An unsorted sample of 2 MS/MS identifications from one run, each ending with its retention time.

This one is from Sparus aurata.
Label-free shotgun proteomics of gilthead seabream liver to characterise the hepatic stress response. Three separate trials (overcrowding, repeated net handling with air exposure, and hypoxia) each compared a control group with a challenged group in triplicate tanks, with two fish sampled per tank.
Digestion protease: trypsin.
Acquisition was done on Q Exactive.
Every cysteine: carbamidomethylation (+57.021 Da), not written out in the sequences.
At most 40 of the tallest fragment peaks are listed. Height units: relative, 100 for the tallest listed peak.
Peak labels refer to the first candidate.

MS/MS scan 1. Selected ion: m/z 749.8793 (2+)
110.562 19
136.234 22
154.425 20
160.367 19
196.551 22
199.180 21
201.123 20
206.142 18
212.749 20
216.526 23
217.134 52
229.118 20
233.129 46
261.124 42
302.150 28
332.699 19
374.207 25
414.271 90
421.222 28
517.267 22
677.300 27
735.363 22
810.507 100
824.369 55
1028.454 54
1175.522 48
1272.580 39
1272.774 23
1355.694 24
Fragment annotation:
y5: 517.27
y6: 677.30
y7: 824.37
y9: 1028.45
y10: 1175.52
y11: 1272.58
a2: 199.18
internal PFG: 302.15
What it could be:
- ILPFGFFCGVGER [firm, 99%]
Retention time: 142.4 min

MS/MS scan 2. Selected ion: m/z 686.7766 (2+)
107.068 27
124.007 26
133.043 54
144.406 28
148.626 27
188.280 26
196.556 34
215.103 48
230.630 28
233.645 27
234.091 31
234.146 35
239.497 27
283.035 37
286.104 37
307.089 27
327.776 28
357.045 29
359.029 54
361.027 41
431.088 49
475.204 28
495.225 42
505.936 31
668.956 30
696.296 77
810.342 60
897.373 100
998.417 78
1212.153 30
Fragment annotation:
y2: 234.15
y4: 495.23
y6: 696.30
y7: 810.34
y8: 897.37
y9: 998.42
b2: 215.10
imm. C(cam): 133.04
What it could be:
- VDCTSNSNTCSK [firm, 99%]
Retention time: 16.6 min